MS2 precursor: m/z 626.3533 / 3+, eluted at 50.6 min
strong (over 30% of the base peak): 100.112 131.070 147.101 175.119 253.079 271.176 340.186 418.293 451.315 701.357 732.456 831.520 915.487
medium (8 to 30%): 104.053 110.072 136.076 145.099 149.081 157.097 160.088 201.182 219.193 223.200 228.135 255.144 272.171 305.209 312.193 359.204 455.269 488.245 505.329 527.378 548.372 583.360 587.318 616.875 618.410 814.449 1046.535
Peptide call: (+304.21)-ISLNVMTLNVESPR (0.99)
Mods: an iTRAQ 8-plex tag on the N-terminus
Elemental formula: C74[13C]7H141N22[15N]O25S
Theoretical neutral mass: 1876.0395 Da
Precursor mass error: -0.8 ppm
Bonds covered: 13 of 13
Protein match: Flotillin-1 (C7M84_011035, A0A3R7PLU5)
Location: 67-80
Protein's organism: Penaeus vannamei
Neutral mass: 1876.038 Da
Order not fixed by the main ion series: none
Peak identities: 104.053 = imm M; 175.119 = y1; 228.135 = int(LN); 255.144 = y2-NH3; 272.171 = y2; 359.204 = y3; 418.293 = b1; 488.245 = y4; 505.329 = b2; 587.318 = y5; 618.410 = b3; 701.357 = y6; 732.456 = b4; 814.449 = y7; 831.520 = b5; 915.487 = y8; 1046.535 = y9

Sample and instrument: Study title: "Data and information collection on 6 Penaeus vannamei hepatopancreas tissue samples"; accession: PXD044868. The origin of the sample is Penaeus vannamei. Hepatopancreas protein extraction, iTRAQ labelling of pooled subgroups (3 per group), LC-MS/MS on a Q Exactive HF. Sample conditions: material: hepatopancreas; treatment: white spot syndrome virus infection; time: 12 h post infection. The digestion used trypsin. Recorded on Q Exactive HF.